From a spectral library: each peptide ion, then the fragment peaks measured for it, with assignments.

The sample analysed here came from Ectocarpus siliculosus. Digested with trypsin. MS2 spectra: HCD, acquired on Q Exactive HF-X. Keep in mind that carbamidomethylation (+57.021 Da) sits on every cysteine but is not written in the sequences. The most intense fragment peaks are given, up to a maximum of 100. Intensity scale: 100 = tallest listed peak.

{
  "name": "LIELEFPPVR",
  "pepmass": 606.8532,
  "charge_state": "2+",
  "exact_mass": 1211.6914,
  "masses": [84.045, 84.081, 86.097, 101.071, 102.055, 104.053, 109.609, 110.072, 115.087, 120.081, 123.117, 129.102, 130.065, 130.086, 136.076, 143.094, 143.118, 147.113, 152.057, 155.082, 157.133, 159.076, 159.092, 166.159, 169.097, 169.133, 171.113, 173.127, 175.119, 183.150, 184.133, 185.056, 185.128, 185.165, 187.108, 187.144, 197.129, 199.108, 199.180, 201.124, 202.107, 211.144, 213.160, 214.960, 215.139, 217.135, 221.129, 225.123, 226.120, 227.105, 227.175, 229.119, 233.130, 234.650, 243.133, 249.122, 249.159, 274.187, 277.118, 284.187, 284.683, 286.139, 294.179, 302.290, 312.192, 324.221, 328.223, 338.207, 354.168, 356.218, 357.175, 371.241, 372.177, 388.230, 390.201, 408.263, 441.306, 451.267, 468.293, 485.271, 501.235, 517.272, 519.248, 598.339, 615.361, 627.379, 630.357, 631.345, 632.337, 726.397, 743.437, 744.404, 818.420, 856.490, 857.487, 968.523, 969.514, 985.542, 986.530, 1099.610],
  "heights": [3.6, 6.6, 90.8, 2.5, 9.1, 1.9, 2.1, 4.3, 1.5, 23.6, 7.7, 10.0, 1.6, 3.9, 14.4, 1.5, 2.9, 6.3, 1.7, 1.9, 3.7, 1.9, 3.7, 1.9, 1.6, 3.4, 2.3, 1.6, 15.2, 3.3, 2.0, 1.7, 3.5, 2.7, 1.5, 1.8, 5.9, 1.8, 100.0, 2.8, 11.4, 2.4, 2.7, 2.8, 14.1, 1.5, 1.5, 6.1, 1.7, 1.6, 47.7, 1.6, 1.7, 3.9, 20.3, 2.2, 2.4, 1.7, 2.2, 2.9, 3.2, 1.6, 1.6, 1.7, 1.7, 2.5, 1.7, 1.7, 5.5, 25.1, 2.0, 6.0, 6.5, 2.1, 2.2, 2.3, 1.7, 8.6, 51.4, 4.9, 1.8, 7.4, 1.8, 3.4, 36.3, 5.5, 6.0, 2.2, 2.3, 3.2, 6.9, 31.8, 2.1, 1.6, 28.2, 6.6, 4.1, 4.6, 52.2, 3.3],
  "assignment": ["imm(E-H2O)", "", "imm(L/I)", "", "imm(E)", "", "", "", "", "imm(F)", "", "", "", "", "", "", "", "", "", "", "", "", "", "", "", "internal PV-CO", "", "", "y1", "", "", "", "", "", "", "", "internal PV", "", "a2", "", "", "", "", "", "internal IE-CO", "", "", "internal IE-H2O", "", "", "b2", "", "", "", "internal IE", "internal EF-CO", "", "y2", "internal EF", "", "", "", "internal PPV", "", "", "", "a3", "b3-H2O", "internal ELE-H2O", "b3", "", "y3", "internal ELE", "", "internal LEF", "", "", "y4-NH3", "y4", "", "", "", "internal ELEF", "b5", "y5", "", "", "", "", "y6-H2O", "", "y6", "", "", "y7", "y8-H2O", "", "", "y8", "y9"]
}
Confidence: secure

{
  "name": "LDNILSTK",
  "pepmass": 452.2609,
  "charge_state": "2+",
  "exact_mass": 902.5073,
  "masses": [70.066, 72.082, 74.061, 84.045, 84.081, 86.097, 87.056, 101.072, 102.055, 104.054, 110.072, 120.081, 123.117, 127.087, 129.103, 130.086, 131.082, 136.076, 141.066, 143.095, 143.118, 147.113, 155.118, 157.134, 159.077, 159.092, 171.076, 171.150, 173.128, 175.119, 183.113, 185.165, 187.109, 187.144, 199.144, 200.140, 201.124, 202.108, 210.025, 215.139, 215.651, 216.123, 218.151, 227.175, 228.134, 229.119, 230.078, 230.151, 240.135, 241.997, 243.131, 248.160, 258.146, 276.156, 278.156, 282.181, 284.684, 285.156, 286.180, 302.282, 317.180, 321.179, 335.193, 341.220, 343.161, 343.204, 391.183, 393.214, 406.754, 411.223, 428.254, 430.269, 446.269, 448.277, 456.247, 485.285, 503.296, 504.267, 559.347, 561.363, 568.293, 603.341, 618.324, 658.382, 661.367, 675.404, 688.386, 702.397, 704.391, 773.408, 789.437, 790.277, 790.431, 791.424],
  "heights": [4.0, 11.1, 2.2, 2.1, 5.1, 100.0, 4.8, 1.8, 2.0, 1.4, 7.5, 4.5, 2.0, 1.8, 10.6, 3.5, 1.2, 3.1, 1.3, 1.3, 1.2, 10.3, 1.0, 3.2, 1.8, 1.6, 1.1, 3.1, 5.9, 3.9, 10.6, 1.7, 1.5, 11.5, 1.1, 4.7, 21.7, 1.5, 26.0, 6.6, 4.7, 1.1, 1.6, 1.3, 5.7, 17.3, 4.2, 1.7, 1.0, 9.9, 3.6, 6.5, 2.3, 2.4, 1.1, 1.1, 2.0, 1.8, 1.1, 1.6, 1.1, 1.0, 17.1, 1.8, 12.9, 1.1, 1.2, 1.2, 1.1, 1.7, 4.0, 1.2, 1.1, 17.0, 2.3, 1.1, 1.1, 1.6, 1.0, 4.7, 1.3, 2.4, 1.7, 1.8, 1.5, 14.6, 2.4, 1.6, 2.3, 2.5, 1.5, 1.3, 13.7, 5.0],
  "assignment": ["", "", "imm(T)", "", "imm(K-NH3)", "imm(L/I)", "imm(N)", "", "", "", "", "", "", "", "y1-H2O", "y1-NH3", "", "", "", "", "", "y1", "", "", "", "", "", "", "", "", "", "", "", "", "", "internal NI-CO", "a2", "", "", "", "", "", "", "internal IL", "internal NI", "b2", "internal DN", "y2-H2O", "", "", "", "y2", "", "", "", "", "", "", "", "", "y3-H2O", "", "y3", "internal NIL", "b3", "", "", "", "", "", "a4", "y4-H2O", "", "y4", "b4", "", "", "", "", "y5", "", "", "", "y6-NH3", "", "y6", "", "", "", "y7-NH3", "", "", "y7", ""]
}
Confidence: secure

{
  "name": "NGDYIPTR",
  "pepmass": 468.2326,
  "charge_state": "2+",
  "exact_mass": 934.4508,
  "masses": [70.029, 70.066, 72.081, 74.061, 84.045, 84.081, 86.097, 87.056, 88.040, 101.071, 102.056, 110.072, 112.087, 115.087, 120.081, 127.050, 127.086, 129.102, 130.087, 136.076, 138.055, 141.102, 143.082, 143.118, 144.076, 145.097, 147.113, 155.045, 155.081, 157.097, 157.133, 158.092, 159.076, 169.098, 171.113, 172.072, 173.092, 173.129, 175.119, 180.102, 185.092, 185.128, 187.110, 187.144, 191.118, 193.132, 199.181, 201.123, 202.053, 210.026, 213.087, 214.119, 215.862, 218.150, 219.080, 229.118, 234.124, 242.149, 249.160, 253.045, 260.197, 269.088, 270.072, 283.143, 287.099, 288.203, 295.139, 298.152, 311.182, 328.112, 329.191, 336.119, 356.194, 373.219, 374.730, 385.256, 400.200, 405.138, 416.108, 433.135, 450.161, 458.228, 472.291, 486.304, 563.255, 579.286, 587.311, 589.269, 595.297, 607.285, 608.323, 618.349, 619.308, 649.368, 658.360, 702.341, 717.420, 764.392, 821.418, 831.396],
  "heights": [4.2, 41.5, 23.8, 10.9, 7.7, 16.0, 89.9, 22.8, 35.7, 6.3, 7.2, 16.1, 4.1, 10.2, 26.5, 8.6, 3.6, 27.5, 7.5, 58.3, 16.3, 3.9, 12.9, 5.7, 12.3, 12.3, 18.5, 6.1, 5.8, 4.1, 7.4, 4.3, 4.9, 4.9, 5.0, 39.5, 7.9, 6.6, 41.4, 3.5, 3.7, 3.8, 4.2, 5.0, 4.0, 4.0, 5.4, 24.7, 6.7, 5.8, 9.0, 7.1, 3.5, 5.3, 10.8, 7.2, 4.8, 4.8, 10.8, 7.4, 7.7, 5.3, 7.9, 3.4, 26.3, 4.2, 3.6, 9.0, 4.3, 4.6, 7.1, 3.9, 11.1, 100.0, 3.6, 10.5, 6.1, 6.8, 3.9, 3.8, 5.7, 5.1, 9.5, 22.6, 4.2, 6.1, 8.7, 4.8, 7.0, 11.9, 4.0, 6.8, 4.3, 28.3, 4.2, 6.3, 5.0, 7.7, 6.1, 8.3],
  "assignment": ["", "imm(P)", "", "imm(T)", "", "", "imm(L/I)", "a1", "imm(D)", "", "", "", "imm(R-NH3)", "", "", "", "", "", "", "imm(Y)", "", "", "", "", "a2", "", "", "b2-NH3", "", "", "", "y1-NH3", "", "", "", "b2", "", "", "y1", "", "", "", "", "", "", "", "", "", "", "", "", "", "", "", "", "", "", "", "", "", "", "b3-H2O", "b3-NH3", "", "b3", "", "", "", "", "", "", "internal GDY", "y3-NH3", "y3", "", "", "", "", "", "b4-NH3", "b4", "", "", "y4", "", "", "", "", "", "", "", "", "", "y5", "", "", "", "y6", "y7", ""]
}
Confidence: secure

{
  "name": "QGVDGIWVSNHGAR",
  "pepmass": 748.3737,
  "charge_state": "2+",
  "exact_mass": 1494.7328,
  "masses": [104.054, 110.072, 129.103, 130.087, 143.082, 147.113, 175.120, 180.102, 186.088, 191.086, 199.108, 200.140, 201.124, 218.151, 219.081, 227.103, 240.135, 247.076, 261.128, 268.130, 284.125, 285.157, 303.178, 333.178, 360.159, 376.155, 382.173, 385.172, 432.246, 440.179, 443.195, 445.218, 463.734, 507.190, 525.270, 533.295, 535.771, 536.272, 542.273, 548.787, 553.262, 554.283, 560.813, 568.274, 578.268, 592.314, 592.813, 604.332, 606.254, 607.275, 624.308, 624.812, 630.302, 634.346, 639.307, 641.314, 650.327, 671.279, 679.324, 682.327, 683.344, 683.848, 687.372, 688.374, 706.841, 715.344, 715.848, 730.852, 731.359, 738.847, 739.365, 739.867, 741.388, 743.325, 751.369, 752.370, 794.375, 824.430, 825.432, 827.355, 888.428, 889.430, 893.448, 923.495, 924.497, 926.461, 987.496, 988.499, 1051.511, 1060.472, 1070.535, 1071.544, 1096.568, 1149.545, 1180.555, 1211.597, 1212.577, 1213.545, 1277.574, 1284.585],
  "heights": [7.5, 5.0, 37.7, 16.2, 12.3, 40.3, 3.8, 3.2, 7.2, 13.4, 13.0, 9.9, 4.8, 100.0, 8.8, 17.7, 5.4, 22.9, 4.3, 6.0, 5.1, 7.2, 5.3, 22.5, 19.0, 3.9, 6.5, 3.3, 5.6, 10.8, 5.3, 3.2, 4.3, 12.5, 4.4, 5.2, 3.9, 8.1, 4.1, 4.0, 4.5, 3.2, 6.2, 5.7, 3.0, 6.6, 14.4, 9.5, 3.1, 8.0, 4.2, 11.1, 10.3, 3.7, 47.1, 19.8, 7.6, 4.2, 3.7, 3.5, 7.0, 27.9, 6.6, 7.0, 6.7, 10.1, 64.6, 3.1, 3.4, 3.9, 21.2, 25.0, 4.4, 5.5, 5.8, 7.1, 10.0, 11.8, 13.2, 3.1, 11.1, 14.2, 5.3, 5.1, 6.7, 33.5, 3.9, 7.5, 14.7, 3.0, 3.1, 3.3, 8.7, 6.0, 5.5, 7.8, 7.0, 13.0, 14.4, 3.5],
  "assignment": ["", "imm(H)", "", "", "", "", "y1", "", "b2", "", "", "", "", "", "", "", "", "", "", "b3-NH3", "", "b3", "y3", "", "", "", "b4-H2O", "", "", "b5-NH3", "", "", "y8(2+)", "", "", "", "", "", "", "y10(2+)", "b6-NH3", "y5", "", "", "", "", "", "", "", "", "", "", "", "", "", "y6", "", "", "", "", "", "", "", "", "", "", "", "", "", "", "prec-H2O(2+)", "prec-NH3(2+)", "", "", "", "", "", "", "", "", "", "", "", "", "", "y8", "", "", "", "", "", "", "y10", "", "", "y11", "", "", "", ""]
}
Confidence: secure

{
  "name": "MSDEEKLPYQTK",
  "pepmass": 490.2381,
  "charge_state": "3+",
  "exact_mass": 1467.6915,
  "masses": [102.056, 104.017, 104.054, 110.072, 120.082, 129.067, 129.103, 130.087, 136.076, 143.119, 146.064, 147.113, 155.118, 157.135, 167.081, 171.113, 173.129, 175.120, 183.113, 185.166, 191.085, 197.129, 199.181, 201.124, 203.067, 207.114, 215.139, 217.083, 219.081, 223.155, 226.121, 227.177, 229.118, 233.130, 240.099, 240.134, 243.135, 244.132, 244.167, 245.078, 248.161, 251.104, 251.150, 258.146, 259.094, 261.127, 261.158, 279.098, 302.280, 305.182, 318.672, 332.111, 342.178, 344.711, 350.135, 358.211, 359.196, 376.220, 389.183, 418.717, 445.261, 458.232, 461.152, 482.270, 503.257, 519.276, 538.270, 538.776, 539.281, 559.299, 591.361, 593.305, 615.301, 618.336, 619.805, 620.305, 622.329, 626.315, 636.337, 656.344, 660.328, 669.332, 677.816, 683.351, 684.331, 688.414, 702.330, 731.403, 736.414, 749.425, 750.419, 769.432, 781.407, 836.420, 838.404, 843.492, 856.421, 877.513, 979.454, 1094.483],
  "heights": [19.6, 8.2, 72.6, 26.5, 15.2, 7.6, 97.1, 25.9, 58.5, 9.1, 18.0, 42.4, 6.0, 6.8, 7.3, 7.3, 45.7, 16.3, 15.6, 11.0, 19.8, 6.8, 8.9, 35.8, 14.9, 10.3, 14.9, 6.3, 10.5, 15.4, 8.5, 8.7, 16.7, 6.3, 6.8, 15.7, 6.1, 6.4, 9.7, 6.8, 18.0, 14.5, 15.9, 9.8, 7.3, 6.2, 15.4, 9.6, 11.9, 7.8, 12.4, 12.9, 7.2, 10.9, 6.2, 8.5, 8.8, 10.4, 13.3, 12.0, 8.0, 6.3, 10.7, 6.7, 13.3, 8.4, 6.9, 15.9, 19.4, 7.0, 8.5, 13.3, 6.3, 9.0, 8.9, 27.4, 7.2, 6.6, 100.0, 7.4, 7.5, 44.2, 26.9, 8.0, 9.8, 14.8, 18.7, 6.2, 7.8, 21.9, 10.3, 10.8, 30.6, 6.7, 8.9, 6.5, 6.0, 7.0, 6.9, 7.0],
  "assignment": ["imm(E)", "", "imm(M)", "", "", "", "y1-H2O", "y1-NH3", "imm(Y)", "", "", "y1", "", "", "", "", "", "", "", "", "a2", "", "", "", "", "", "", "", "b2", "", "", "", "", "", "", "", "", "", "", "", "y2", "", "", "", "", "", "", "", "", "", "y5(2+)", "internal SDE", "", "", "", "y3-H2O", "y3-NH3", "y3", "internal PYQ", "", "", "", "internal SDEE", "", "", "", "", "", "y4", "y9-H2O(2+)", "", "", "", "", "", "", "", "", "y5", "", "y11-H2O(2+)", "y11(2+)", "", "", "", "", "", "y6-H2O", "", "y6", "", "", "", "", "", "", "", "y7", "", ""]
}
Confidence: secure